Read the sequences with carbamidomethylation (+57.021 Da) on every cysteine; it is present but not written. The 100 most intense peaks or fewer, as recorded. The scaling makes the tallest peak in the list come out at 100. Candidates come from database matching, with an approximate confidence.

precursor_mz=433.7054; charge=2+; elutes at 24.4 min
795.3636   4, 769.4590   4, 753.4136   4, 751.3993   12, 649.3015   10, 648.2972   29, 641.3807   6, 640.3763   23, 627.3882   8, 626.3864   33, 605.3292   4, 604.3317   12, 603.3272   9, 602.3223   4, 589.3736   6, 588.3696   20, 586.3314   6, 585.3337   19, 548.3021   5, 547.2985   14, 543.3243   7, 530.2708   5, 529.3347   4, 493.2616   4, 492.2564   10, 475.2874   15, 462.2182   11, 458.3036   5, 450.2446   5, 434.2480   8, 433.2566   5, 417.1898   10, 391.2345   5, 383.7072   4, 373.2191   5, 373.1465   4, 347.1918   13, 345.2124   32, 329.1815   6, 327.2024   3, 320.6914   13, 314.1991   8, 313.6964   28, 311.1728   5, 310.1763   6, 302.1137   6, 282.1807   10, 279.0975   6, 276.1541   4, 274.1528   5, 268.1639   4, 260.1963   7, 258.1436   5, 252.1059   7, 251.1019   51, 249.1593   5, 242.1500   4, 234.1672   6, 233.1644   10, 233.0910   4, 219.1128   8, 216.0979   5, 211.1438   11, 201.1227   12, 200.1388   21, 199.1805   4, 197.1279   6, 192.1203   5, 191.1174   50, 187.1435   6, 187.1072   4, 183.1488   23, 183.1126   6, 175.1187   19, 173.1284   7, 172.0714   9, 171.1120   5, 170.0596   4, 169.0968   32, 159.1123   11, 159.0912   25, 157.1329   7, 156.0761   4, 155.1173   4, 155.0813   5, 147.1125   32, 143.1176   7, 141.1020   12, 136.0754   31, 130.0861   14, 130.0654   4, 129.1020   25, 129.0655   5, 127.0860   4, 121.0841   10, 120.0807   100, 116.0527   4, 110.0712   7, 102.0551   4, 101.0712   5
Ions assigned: y1 at 147.11 | y2 at 276.15 | y3 at 347.19 | y4 at 462.22 | y5 at 648.30 | y6 at 795.36 | b2 at 219.11 | y1-H2O at 129.10 | y1-NH3 at 130.09 | y2-H2O at 258.14 | y3-H2O at 329.18 | a2 at 191.12 | E immonium at 102.06 | F immonium at 120.08 | W immonium at 159.09 | F immonium isotope at 121.08 | a2 isotope at 192.12 | y5 isotope at 649.30
Candidate peptides:
- AFWDAEK, 0.95
Precursor mass error: -0.9 ppm
Intensity explained: 31%
Bonds covered: 6 of 6
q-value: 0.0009
Observed mass: 865.396 Da
Cleavage: one end was not made by the enzyme

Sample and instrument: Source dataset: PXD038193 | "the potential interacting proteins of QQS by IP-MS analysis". Taxonomy: Arabidopsis thaliana. Experimental condition: material: anthers; time: flower stage 12-15; genotype: wild type; extract: anti-FLAG immunoprecipitation. Proteins were digested with trypsin. MS2 spectra: HCD, acquired on LTQ.